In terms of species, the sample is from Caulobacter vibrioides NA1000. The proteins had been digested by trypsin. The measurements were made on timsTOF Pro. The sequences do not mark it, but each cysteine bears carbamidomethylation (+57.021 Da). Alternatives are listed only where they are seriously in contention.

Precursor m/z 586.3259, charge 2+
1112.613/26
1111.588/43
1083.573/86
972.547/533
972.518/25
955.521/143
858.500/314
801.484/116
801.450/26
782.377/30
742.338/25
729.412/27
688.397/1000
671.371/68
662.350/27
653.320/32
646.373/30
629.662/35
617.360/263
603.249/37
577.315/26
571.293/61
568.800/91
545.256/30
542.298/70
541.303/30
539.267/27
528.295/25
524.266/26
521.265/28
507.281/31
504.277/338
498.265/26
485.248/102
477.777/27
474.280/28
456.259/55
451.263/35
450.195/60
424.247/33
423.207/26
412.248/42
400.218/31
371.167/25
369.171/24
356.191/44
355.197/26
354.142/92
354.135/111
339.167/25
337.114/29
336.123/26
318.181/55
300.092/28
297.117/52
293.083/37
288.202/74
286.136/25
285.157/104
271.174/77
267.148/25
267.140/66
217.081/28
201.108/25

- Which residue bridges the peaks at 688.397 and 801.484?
  Subtraction gives 113.087, which matches the residue mass of leucine or isoleucine (L/I) (113.084).

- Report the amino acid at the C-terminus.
  Arginine, i.e. R.

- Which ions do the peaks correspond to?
  217.081 (int. SE), 271.174 (y2-NH3+), 285.157 (int. NGI), 288.202 (y2+), 297.117 (b3-NH3+), 354.142 (b4-NH3+), 356.191 (int. NGIA), 371.167 (b4+), 400.218 (y3-NH3+), 504.277 (y4+), 577.315 (precursor-H2O++), 617.360 (y5+), 671.371 (y6-NH3+), 688.397 (y6+), 801.484 (y7+), 858.500 (y8+), 955.521 (y9-NH3+), 972.547 (y9+), 1083.573 (y10-NH3+)

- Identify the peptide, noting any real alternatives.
  AQNGIALSELR 0.99

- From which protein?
  Uncharacterized protein (CCNA_02363, A0A0H3CAG7), residues 88 to 98.

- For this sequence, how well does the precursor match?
  Calculated m/z: 586.3251; error: +1.3 ppm.

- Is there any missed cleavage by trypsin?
  Count: 0.